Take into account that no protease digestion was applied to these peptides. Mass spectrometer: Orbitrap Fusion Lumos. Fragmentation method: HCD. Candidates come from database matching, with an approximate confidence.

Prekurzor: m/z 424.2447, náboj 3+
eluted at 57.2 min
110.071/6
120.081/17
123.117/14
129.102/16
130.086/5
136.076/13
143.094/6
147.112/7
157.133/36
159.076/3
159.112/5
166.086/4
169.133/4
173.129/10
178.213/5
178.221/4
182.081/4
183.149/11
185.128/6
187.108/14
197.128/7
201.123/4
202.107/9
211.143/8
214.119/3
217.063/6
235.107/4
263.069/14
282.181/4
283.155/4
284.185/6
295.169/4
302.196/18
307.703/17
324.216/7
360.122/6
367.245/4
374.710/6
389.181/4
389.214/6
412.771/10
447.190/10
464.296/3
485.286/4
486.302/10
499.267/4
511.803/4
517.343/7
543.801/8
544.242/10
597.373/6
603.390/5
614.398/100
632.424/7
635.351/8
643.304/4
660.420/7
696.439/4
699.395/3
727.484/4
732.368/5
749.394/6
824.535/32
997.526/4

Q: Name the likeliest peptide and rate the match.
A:
* AIM(ox)DPLPLRTK, 99%

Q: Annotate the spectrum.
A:
147.112  y1
517.343  y4
614.398  y5
307.703  y5(2+)
727.484  y6
824.535  y7
412.771  y7(2+)
543.801  y9(2+)
185.128  b2
447.190  b4
544.242  b5
129.102  y1-18
130.086  y1-17
597.373  y5-17
511.803  y9-64(2+)
157.133  a2
183.149  internal PL-28
211.143  internal PL
263.069  internal M(ox)D
360.122  internal M(ox)DP
367.245  internal PLR

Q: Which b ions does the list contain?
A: b2, b4 and b5.

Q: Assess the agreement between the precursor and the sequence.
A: Expected m/z 424.2444; deviation +0.6 ppm.

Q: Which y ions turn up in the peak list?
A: y1, y4, y5, y6, y7 and y9.